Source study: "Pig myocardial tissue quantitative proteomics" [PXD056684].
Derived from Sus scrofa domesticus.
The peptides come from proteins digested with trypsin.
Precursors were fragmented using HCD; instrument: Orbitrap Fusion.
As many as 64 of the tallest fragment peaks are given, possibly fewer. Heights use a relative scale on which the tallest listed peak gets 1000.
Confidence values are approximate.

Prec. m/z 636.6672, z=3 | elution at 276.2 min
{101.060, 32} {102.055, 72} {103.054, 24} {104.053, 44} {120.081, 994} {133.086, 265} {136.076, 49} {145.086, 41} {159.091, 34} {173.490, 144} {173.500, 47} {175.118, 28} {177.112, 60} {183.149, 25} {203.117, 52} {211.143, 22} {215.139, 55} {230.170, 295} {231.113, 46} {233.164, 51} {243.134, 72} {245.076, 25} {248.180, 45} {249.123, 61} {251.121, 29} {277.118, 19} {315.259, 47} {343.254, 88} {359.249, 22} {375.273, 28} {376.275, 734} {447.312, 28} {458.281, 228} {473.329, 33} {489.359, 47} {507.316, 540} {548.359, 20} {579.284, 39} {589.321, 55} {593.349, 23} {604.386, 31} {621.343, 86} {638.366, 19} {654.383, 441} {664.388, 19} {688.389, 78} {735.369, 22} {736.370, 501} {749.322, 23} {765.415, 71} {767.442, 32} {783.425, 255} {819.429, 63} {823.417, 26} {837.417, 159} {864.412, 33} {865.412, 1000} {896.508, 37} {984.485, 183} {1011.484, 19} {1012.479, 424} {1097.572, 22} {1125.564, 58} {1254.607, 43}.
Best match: [TMT6plex]-IDYDEFLEFMK[TMT6plex] - 99%
PTMs: a TMT 6/10/11-plex tag on the N-terminus and a TMT 6/10/11-plex tag on K11
Intensity explained: 81%
Protein: Troponin C, slow skeletal and cardiac muscles (TNNC1, P63317)
Location: 148-158
Residues the ladder does not order: none
Peaks accounted for: 102.055 is immonium E, 104.053 is immonium M, 120.081 is immonium F, 136.076 is immonium Y, 215.139 is int LE-CO, 230.170 is tag ion, 243.134 is int LE, 245.076 is int DE, 249.123 is int EF-CO, 277.118 is int EF, 315.259 is a1, 343.254 is b1, 359.249 is y1-NH3, 376.275 is y1, 458.281 is b2, 507.316 is y2, 593.349 is a3, 621.343 is b3, 654.383 is y3, 736.370 is b4, 765.415 is y4-H2O, 783.425 is y4, 837.417 is a5, 865.412 is b5, 896.508 is y5, 984.485 is a6, 1012.479 is b6, 1097.572 is a7, 1125.564 is b7, 1254.607 is b8